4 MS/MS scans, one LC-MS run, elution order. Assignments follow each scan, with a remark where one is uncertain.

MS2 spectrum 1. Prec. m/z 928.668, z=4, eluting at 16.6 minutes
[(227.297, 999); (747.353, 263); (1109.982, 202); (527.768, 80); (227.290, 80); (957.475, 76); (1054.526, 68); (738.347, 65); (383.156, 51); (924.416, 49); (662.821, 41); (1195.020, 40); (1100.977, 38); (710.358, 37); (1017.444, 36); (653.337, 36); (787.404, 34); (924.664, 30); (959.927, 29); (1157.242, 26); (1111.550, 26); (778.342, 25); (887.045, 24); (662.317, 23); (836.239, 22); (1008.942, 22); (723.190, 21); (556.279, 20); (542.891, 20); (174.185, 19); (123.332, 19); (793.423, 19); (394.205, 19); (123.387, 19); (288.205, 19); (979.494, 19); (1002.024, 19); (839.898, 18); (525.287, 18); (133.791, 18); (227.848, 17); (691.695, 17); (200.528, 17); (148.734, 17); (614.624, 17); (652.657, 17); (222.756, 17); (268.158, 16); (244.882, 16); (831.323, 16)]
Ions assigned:
* 787.40 = y8
* 394.21 = y8 2+
* 957.48 = y10 +P[Oxidation]G
* 1054.53 = y11 +P
* 527.77 = y11 2+
* 1111.55 = y12 +G
* 556.28 = y12 2+
* 662.32 = y14 2+ +PD
* 747.35 = y16 2+ +P[Oxidation]G
* 839.90 = y18 2+ +GQ
* 653.34 = b7
* 710.36 = b8 +G
* 959.93 = b21 2+
* 1017.44 = b22 2+ +D
* 1109.98 = b24 2+ +GQ
* 1195.02 = b26 2+ +P[Oxidation]G
* 738.35 = y16-H2O 2+
* 1100.98 = b24-H2O 2+
* 924.42 = parent-NH3 4+
* 383.16 = internal P[Oxidation]GPD
* 924.66 = parent-NH3 4+ isotope
Top hit: VGDRGPAGPP[Oxidation]GGP[Oxidation]GDKGDP[Oxidation]GEDGQP[Oxidation]GPDGPP[Oxidation]GPAGTTGQR - less likely

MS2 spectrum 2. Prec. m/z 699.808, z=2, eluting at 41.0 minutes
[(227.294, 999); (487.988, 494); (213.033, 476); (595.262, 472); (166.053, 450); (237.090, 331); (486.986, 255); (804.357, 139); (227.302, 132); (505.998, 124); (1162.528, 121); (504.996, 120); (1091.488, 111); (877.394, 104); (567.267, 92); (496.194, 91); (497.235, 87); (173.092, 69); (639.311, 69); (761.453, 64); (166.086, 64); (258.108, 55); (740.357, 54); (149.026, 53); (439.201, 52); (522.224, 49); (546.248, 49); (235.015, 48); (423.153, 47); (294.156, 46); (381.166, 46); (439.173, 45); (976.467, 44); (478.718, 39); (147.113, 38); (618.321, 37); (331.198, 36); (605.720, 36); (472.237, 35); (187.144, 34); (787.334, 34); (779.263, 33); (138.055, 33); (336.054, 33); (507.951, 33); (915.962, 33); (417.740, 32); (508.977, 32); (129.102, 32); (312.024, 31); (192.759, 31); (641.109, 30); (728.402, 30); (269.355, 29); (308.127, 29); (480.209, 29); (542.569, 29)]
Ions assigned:
* 166.05 = y1 +M[Oxidation]
* 237.09 = y2 +A
* 308.13 = y3 +A
* 423.15 = y4 +D
* 522.22 = y5 +V
* 804.36 = y8 +PGQ
* 439.17 = b3 +DWH
* 496.19 = b4 +G
* 595.26 = b5 +V
* 877.39 = b8 +PGQ
* 439.20 = b8 2+
* 976.47 = b9 +V
* 1091.49 = b10 +D
* 546.25 = b10 2+
* 1162.53 = b11 +A
* 173.09 = y2-CH4SO
* 740.36 = y8-CH4SO
* 787.33 = y8-NH3
* 567.27 = a5
* 258.11 = internal DAA
* 294.16 = internal HGV
* 381.17 = internal WHG
* 497.24 = internal PGQVD
Top hit: DWHGVPGQVDAAM[Oxidation] - almost certain
Protein: Vitronectin (VTN, P04004); Taxon: Homo sapiens

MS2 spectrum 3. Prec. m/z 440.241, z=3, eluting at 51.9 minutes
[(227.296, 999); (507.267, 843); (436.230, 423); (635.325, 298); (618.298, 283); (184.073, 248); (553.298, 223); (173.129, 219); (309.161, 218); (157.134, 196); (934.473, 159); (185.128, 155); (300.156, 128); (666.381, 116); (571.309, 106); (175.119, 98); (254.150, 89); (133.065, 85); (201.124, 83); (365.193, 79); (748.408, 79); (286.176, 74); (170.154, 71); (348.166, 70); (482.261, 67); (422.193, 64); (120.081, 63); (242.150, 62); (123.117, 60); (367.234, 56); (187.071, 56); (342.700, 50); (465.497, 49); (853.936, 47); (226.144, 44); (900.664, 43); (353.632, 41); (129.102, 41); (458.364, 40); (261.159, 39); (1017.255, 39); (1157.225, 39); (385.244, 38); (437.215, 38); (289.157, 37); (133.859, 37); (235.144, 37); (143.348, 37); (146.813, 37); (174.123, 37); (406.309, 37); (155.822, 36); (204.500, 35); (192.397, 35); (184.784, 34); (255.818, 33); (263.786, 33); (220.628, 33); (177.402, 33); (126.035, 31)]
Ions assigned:
* 175.12 = y1 +R
* 365.19 = y2 +W[Trp->Kynurenin]
* 436.23 = y3 +A
* 507.27 = y4 +A
* 635.33 = y5 +Q
* 748.41 = y6 +L
* 934.47 = y8 +GE
* 185.13 = b2 +LA
* 286.18 = b3 +T
* 385.24 = b4 +V
* 571.31 = b6 +GE
* 348.17 = y2-NH3
* 618.30 = y5-NH3
* 367.23 = b4-H2O
* 553.30 = b6-H2O
* 666.38 = b7-H2O
* 157.13 = a2
* 173.13 = internal TV-CO
* 187.07 = internal GE
* 201.12 = internal TV
* 242.15 = internal LQ
* 300.16 = internal GEL
Top hit: LATVGELQAAW[Trp->Kynurenin]R - highly likely
Protein: Versican core protein (VCAN, P13611); Taxon: Homo sapiens

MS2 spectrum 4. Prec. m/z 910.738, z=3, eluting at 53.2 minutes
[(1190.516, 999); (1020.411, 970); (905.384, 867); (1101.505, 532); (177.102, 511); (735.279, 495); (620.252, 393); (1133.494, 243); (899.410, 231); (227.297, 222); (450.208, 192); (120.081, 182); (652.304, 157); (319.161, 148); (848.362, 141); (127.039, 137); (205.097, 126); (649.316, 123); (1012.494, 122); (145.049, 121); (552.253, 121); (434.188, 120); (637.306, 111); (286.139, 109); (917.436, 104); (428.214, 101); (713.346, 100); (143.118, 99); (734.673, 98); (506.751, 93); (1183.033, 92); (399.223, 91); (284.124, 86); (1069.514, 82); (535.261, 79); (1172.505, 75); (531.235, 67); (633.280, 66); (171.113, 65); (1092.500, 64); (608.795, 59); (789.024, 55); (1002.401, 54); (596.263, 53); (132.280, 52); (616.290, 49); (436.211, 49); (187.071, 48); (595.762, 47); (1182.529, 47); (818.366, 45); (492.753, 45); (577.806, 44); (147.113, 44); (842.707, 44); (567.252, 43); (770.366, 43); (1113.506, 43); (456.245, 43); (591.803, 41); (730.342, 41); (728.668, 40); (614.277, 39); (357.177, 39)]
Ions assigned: none made
Top hit: unassigned

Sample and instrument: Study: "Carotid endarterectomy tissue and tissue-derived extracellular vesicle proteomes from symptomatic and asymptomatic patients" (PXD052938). Sample species: Homo sapiens. Proteins were proteolysed with trypsin. The instrument in this experiment was Orbitrap Exploris 480; ions were fragmented by HCD.